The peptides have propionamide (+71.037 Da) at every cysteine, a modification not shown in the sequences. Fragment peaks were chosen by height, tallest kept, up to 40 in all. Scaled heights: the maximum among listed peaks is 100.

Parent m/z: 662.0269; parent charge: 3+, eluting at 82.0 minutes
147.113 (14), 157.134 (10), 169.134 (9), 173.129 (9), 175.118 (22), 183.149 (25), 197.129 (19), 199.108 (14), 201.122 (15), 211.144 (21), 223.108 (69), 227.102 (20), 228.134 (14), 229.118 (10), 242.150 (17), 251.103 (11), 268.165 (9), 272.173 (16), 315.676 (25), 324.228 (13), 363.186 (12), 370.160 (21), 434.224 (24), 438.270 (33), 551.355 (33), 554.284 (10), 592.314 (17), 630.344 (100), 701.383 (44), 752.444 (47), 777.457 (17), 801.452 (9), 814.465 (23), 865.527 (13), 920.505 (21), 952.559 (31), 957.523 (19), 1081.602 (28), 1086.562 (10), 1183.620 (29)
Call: SYPILNIPEE[Methyl]LAPVATDK
P(correct): 80%
Lower-ranked matches: SYPILNIPE[Methyl]ELAPVATDK, probability 10%
The doubt is over which residue is modified.
Protein: Carboxylic ester hydrolase (BREH1, F6RL89)
Protein positions: 385-402
Taxon: Bos taurus
Measured neutral mass: 1983.059 Da
Annotation (top candidate):
  147.113 y1
  169.134 internal PV-CO
  183.149 internal PI-CO
  197.129 internal PV
  199.108 internal PE-CO
  211.144 internal PI
  223.108 a2
  227.102 internal PE
  228.134 internal LN
  251.103 b2
  268.165 internal APV
  315.676 y6^2+
  324.228 internal PIL
  363.186 y3
  370.160 internal PEE[Methyl]
  434.224 y4
  438.270 internal PILN
  551.355 internal PILNI
  554.284 internal PEE[Methyl]LA
  592.314 y11^2+
  630.344 y6
  701.383 y7
  801.452 b7
  814.465 y8
  957.523 y9
  1086.562 y10
  1183.620 y11

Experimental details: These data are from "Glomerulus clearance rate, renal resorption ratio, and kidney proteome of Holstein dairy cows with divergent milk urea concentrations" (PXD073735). The origin of the sample is Bos taurus. The digest was prepared with trypsin. Tandem mass spectra were obtained on Q Exactive HF.